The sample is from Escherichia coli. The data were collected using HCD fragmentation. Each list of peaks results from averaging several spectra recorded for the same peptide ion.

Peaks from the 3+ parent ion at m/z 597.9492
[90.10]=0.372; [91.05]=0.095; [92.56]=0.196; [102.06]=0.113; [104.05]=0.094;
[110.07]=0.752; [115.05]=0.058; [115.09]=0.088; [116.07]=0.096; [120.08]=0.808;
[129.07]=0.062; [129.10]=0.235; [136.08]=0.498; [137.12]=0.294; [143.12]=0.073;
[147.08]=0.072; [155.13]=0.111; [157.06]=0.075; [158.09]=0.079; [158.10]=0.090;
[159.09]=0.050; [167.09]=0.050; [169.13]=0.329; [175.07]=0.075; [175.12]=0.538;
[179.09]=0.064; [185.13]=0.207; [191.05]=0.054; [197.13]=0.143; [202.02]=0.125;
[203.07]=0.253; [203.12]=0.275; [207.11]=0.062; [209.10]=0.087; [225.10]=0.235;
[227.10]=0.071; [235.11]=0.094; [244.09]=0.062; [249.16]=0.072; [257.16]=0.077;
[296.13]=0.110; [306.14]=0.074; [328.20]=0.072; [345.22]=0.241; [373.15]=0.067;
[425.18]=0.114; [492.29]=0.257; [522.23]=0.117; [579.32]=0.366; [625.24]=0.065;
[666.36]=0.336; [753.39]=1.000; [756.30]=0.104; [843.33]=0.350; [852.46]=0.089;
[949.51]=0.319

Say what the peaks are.
mz,ion
175.12,y1
345.22,y3
492.29,y4
579.32,y5
666.36,y6
753.39,y7
852.46,y8
949.51,y9
203.07,b2
843.33,b8
158.09,y1-17
257.16,y2-17
328.20,y3-17
625.24,b6-18
175.07,a2
169.13,internal PV-28
197.13,internal PV
207.11,internal SF-28
209.10,internal HA
225.10,internal SH
227.10,internal EP
235.11,internal SF
296.13,internal SHA
306.14,internal SFA
425.18,internal SHAE
102.06,imm E
110.07,imm H
120.08,imm F

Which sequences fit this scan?
SN[Deamidated]CISHAEPVSSSFAVR - very strong

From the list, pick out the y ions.
y1, y3, y4, y5, y6, y7, y8 and y9.

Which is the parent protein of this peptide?
Aspartate carbamoyltransferase regulatory chain (pyrI, P0A7F3), residues 112 to 128.